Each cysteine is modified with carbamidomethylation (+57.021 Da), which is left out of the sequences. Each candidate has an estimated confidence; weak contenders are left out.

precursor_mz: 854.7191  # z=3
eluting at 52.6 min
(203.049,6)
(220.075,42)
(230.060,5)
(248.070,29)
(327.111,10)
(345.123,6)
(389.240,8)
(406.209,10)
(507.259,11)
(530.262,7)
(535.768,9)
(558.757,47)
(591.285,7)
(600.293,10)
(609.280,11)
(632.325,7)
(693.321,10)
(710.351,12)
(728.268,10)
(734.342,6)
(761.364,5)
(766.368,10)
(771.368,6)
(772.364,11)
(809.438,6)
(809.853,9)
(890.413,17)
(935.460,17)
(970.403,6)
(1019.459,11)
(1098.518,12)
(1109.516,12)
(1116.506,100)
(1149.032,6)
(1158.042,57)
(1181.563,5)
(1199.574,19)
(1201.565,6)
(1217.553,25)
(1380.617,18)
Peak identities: a2 (220.08), b2-H2O (230.06), b2 (248.07), b3-H2O (327.11), b3 (345.12), y3 (389.24), YK(gg) internal (406.21), TYK(gg) internal (507.26), PPSFT internal (530.26), y9^2 (558.76), y10^2 (609.28), y5 (632.33), PPSFTY internal (693.32), PEEEQD internal (728.27), y6 (761.36), y18^3 (772.36), y7 (890.41), y8 (1019.46), y17^2 (1109.52), y9 (1116.51), y18-H2O^2 (1149.03), y18^2 (1158.04), y19^2 (1201.57), y10 (1217.55), y11 (1380.62)
Peptide call: CSPPSFTYK(gg)YTPEEEQDLEK
Confidence in the match: very high
Elemental formula: C112H164N26O41S
Explained intensity: 78%
Cleavages seen: 11 of 19
Protein: Protein ITPRID2 (Itprid2, Q922B9)
Residues: 765-784
Residues whose order the peaks leave open: P4-K9, Q16-D17, L18-K20

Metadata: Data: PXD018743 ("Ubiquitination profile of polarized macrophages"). The sample originates from Mus musculus. Conditions of this sample: material: macrophages; treatment: vehicle (PBS); extract: K-ε-GG ubiquitin remnant peptide enrichment. For digestion, trypsin was used. The peptide ions were fragmented by HCD; the mass spectrometer was Q Exactive.